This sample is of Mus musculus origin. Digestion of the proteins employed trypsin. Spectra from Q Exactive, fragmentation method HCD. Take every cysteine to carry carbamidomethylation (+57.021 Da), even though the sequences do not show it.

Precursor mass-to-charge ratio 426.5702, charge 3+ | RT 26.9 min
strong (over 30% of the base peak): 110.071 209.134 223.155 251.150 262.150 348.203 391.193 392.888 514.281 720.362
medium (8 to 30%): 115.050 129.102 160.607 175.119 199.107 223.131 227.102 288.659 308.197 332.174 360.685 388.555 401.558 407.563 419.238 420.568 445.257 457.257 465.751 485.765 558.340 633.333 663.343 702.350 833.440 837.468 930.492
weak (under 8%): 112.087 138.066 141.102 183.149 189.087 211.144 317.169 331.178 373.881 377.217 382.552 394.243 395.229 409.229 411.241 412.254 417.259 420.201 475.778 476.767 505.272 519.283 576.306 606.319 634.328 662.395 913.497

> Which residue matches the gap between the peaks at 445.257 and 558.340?
Delta = 113.083; match: leucine or isoleucine (L/I) (residue mass 113.084).

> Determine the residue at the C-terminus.
It is arginine (R).

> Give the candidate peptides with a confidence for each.
#1 HLPPLSK(+114.04)ESR | 0.99

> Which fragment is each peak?
110.07 is immonium H; 112.09 is immonium R-NH3; 175.12 is y1; 183.15 is int(LP-CO); 211.14 is int(LP); 223.13 is b4²⁺; 223.16 is a2; 251.15 is b2; 262.15 is y2; 308.20 is int(LPP); 317.17 is y4²⁺; 348.20 is b3; 360.69 is y5²⁺; 391.19 is y3; 395.23 is int(PPLS); 417.26 is a4; 420.57 is precursor-H2O³⁺; 445.26 is b4; 465.75 is y7²⁺; 505.27 is y8-H2O²⁺; 514.28 is y8²⁺; 558.34 is b5; 633.33 is y4; 702.35 is y5-H2O; 720.36 is y5; 833.44 is y6; 930.49 is y7

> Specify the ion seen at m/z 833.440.
Ion y6 is the peak at m/z 833.440: the last 6 residues (LSKESR), charge 1+.

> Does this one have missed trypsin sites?
No site was missed.

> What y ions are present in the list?
y1, y2, y3, y4, y5, y6, y7 and y8.